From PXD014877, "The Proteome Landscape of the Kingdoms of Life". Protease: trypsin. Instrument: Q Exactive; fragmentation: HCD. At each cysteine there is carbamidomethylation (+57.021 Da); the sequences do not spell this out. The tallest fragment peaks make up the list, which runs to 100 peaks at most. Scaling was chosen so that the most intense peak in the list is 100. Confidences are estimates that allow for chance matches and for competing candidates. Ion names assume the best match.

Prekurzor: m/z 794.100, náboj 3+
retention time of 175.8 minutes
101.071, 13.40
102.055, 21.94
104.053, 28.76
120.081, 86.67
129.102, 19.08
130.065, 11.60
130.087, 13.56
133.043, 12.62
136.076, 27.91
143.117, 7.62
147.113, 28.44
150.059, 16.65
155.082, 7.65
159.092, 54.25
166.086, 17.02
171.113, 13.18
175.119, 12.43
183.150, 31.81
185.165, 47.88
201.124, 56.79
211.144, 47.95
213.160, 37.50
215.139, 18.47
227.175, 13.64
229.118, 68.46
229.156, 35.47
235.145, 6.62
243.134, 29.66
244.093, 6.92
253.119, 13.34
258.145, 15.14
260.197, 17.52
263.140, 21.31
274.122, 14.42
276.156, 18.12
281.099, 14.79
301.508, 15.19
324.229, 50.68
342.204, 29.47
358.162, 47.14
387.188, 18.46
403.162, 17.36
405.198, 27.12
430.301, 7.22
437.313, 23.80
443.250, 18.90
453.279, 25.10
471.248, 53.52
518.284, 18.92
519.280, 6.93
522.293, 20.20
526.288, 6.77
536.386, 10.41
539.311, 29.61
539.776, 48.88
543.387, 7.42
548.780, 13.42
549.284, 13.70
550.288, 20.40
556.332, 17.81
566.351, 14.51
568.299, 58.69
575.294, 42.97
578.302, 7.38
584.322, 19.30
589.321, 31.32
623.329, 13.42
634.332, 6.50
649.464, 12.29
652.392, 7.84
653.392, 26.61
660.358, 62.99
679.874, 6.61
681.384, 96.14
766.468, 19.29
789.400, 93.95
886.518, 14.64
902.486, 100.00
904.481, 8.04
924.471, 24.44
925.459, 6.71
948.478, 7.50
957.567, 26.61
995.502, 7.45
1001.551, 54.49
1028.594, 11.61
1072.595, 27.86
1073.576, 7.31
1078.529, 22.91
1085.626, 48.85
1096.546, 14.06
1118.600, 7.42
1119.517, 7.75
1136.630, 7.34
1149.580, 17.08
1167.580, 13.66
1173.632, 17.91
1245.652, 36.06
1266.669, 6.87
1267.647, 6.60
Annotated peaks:
102.055: imm(E)
129.102: y(1)-H2O+
130.087: y(1)-NH3+
147.113: y(1)+
185.165: a(2)+
213.160: b(2)+
244.093: int GGE
258.145: y(2)-H2O+
276.156: y(2)+
324.229: int PLL
342.204: int VLE
358.162: int LED
387.188: y(3)-H2O+
405.198: y(3)+
437.313: int PLLL
471.248: int LLED
518.284: y(4)+
536.386: b(5)+
589.321: y(5)+
649.464: b(6)+
660.358: y(6)+
681.384: int PLLLED
789.400: y(7)+
902.486: y(8)+
1001.551: y(9)+
1072.595: y(10)+
1118.600: b(11)-H2O+
1136.630: b(11)+
1173.632: y(11)+
Call: LVPLLLEDGGEATAVLEAALEEK, confident
Calculated monoisotopic mass: 2379.2785 Da
Cleavages seen: 15 of 22
Protein: Dynein heavy chain, cytosolic (DYNC1H1, F1NKL4)
Location: 43-65
Species: Gallus gallus
Measured neutral mass: 2379.278 Da
Residues whose order the peaks leave open: L1-V2, P3-L5, E7-E11